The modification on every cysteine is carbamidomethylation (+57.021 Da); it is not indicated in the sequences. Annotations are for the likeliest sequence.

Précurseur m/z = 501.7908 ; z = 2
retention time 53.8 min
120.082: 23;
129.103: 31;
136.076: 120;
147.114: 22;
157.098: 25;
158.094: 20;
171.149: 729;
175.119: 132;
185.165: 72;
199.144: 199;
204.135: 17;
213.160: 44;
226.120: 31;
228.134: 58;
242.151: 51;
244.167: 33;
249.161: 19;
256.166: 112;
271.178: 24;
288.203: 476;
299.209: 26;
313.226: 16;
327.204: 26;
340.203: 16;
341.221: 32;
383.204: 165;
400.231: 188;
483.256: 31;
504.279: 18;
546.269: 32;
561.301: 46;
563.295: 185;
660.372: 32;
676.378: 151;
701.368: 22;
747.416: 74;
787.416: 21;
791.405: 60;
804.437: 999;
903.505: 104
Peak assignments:
internal VG-CO 129.103
Y immonium 136.076
internal VG 157.098
y1-NH3 158.094
a2 171.149
y1 175.119
b2 199.144
internal PQ 226.120
internal VGA 228.134
internal GAL 242.151
b3 256.166
a4 299.209
b4 327.204
internal VGAL 341.221
y3-NH3 383.204
y3 400.231
y4-NH3 546.269
y4 563.295
y5 676.378
y6 747.416
y7-NH3 787.416
y7 804.437
y8 903.505
Putative peptide: VVGALYPQR
Certainty: firm, 99%
Mods: none | Formula: C46H75N13O12 | Bond coverage: 7 of 8 | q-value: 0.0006 | Source protein: Eukaryotic translation initiation factor 3 subunit A (A0A8R2APM8) | Residues: 537-545 | Species: Bombyx mori | Measured neutral mass: 1001.567 Da | Order taken from the database: P7-Q8

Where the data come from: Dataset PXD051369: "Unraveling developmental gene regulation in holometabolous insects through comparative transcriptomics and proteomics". Biological source: Bombyx mori. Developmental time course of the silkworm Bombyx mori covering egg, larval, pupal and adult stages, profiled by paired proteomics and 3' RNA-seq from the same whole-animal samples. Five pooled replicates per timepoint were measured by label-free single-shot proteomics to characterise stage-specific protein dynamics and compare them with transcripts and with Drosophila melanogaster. Experimental condition: material: whole animal; time: egg, freshly laid (white); stage: egg. Enzymatic digestion was performed using trypsin. Fragmentation: HCD; instrument: Orbitrap Exploris 480.